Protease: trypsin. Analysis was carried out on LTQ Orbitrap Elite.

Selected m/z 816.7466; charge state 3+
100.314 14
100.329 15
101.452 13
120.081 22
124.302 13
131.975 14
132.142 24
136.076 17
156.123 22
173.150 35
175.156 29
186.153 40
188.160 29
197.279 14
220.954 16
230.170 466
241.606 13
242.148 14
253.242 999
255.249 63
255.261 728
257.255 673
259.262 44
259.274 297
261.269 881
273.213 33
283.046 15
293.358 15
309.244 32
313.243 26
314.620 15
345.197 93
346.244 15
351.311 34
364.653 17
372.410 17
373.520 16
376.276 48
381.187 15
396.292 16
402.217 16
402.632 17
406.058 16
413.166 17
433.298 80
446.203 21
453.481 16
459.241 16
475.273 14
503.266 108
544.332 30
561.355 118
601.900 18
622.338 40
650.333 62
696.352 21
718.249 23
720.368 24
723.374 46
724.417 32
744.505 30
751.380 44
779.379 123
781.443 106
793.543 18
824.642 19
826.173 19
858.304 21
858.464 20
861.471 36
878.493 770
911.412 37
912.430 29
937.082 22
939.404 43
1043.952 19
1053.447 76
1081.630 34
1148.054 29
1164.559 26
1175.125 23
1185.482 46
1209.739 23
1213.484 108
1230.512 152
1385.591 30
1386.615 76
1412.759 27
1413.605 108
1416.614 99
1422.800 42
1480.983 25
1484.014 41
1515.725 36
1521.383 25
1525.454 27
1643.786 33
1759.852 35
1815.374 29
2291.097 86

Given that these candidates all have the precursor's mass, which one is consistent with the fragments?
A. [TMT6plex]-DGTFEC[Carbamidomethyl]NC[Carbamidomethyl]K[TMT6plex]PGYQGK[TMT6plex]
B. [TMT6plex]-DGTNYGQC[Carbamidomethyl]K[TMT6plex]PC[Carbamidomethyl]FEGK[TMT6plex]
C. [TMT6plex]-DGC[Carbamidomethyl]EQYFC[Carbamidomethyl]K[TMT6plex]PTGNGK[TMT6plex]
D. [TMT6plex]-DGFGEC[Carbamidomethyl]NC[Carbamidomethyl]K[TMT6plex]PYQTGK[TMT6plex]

[TMT6plex]-DGTFEC[Carbamidomethyl]NC[Carbamidomethyl]K[TMT6plex]PGYQGK[TMT6plex], candidate A. b and y ions that find a matching peak: 14 for A, 5 for B, 4 for C and 4 for D.

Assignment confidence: firm, 99%
Fragment assignments: 120.081 (Imm-F), 136.076 (Imm-Y), 230.170 (intact tag), 345.197 (b1), 376.276 (y1), 402.217 (b2), 433.298 (y2), 446.203 (int(PGYQ)), 475.273 (a3), 503.266 (b3), 544.332 (y3-NH3), 561.355 (y3), 622.338 (a4), 650.333 (b4), 724.417 (y4), 751.380 (a5), 779.379 (b5), 781.443 (y5), 861.471 (y6-NH3), 878.493 (y6), 911.412 (a6), 939.404 (b6), 1053.447 (b7), 1185.482 (a8), 1213.484 (b8)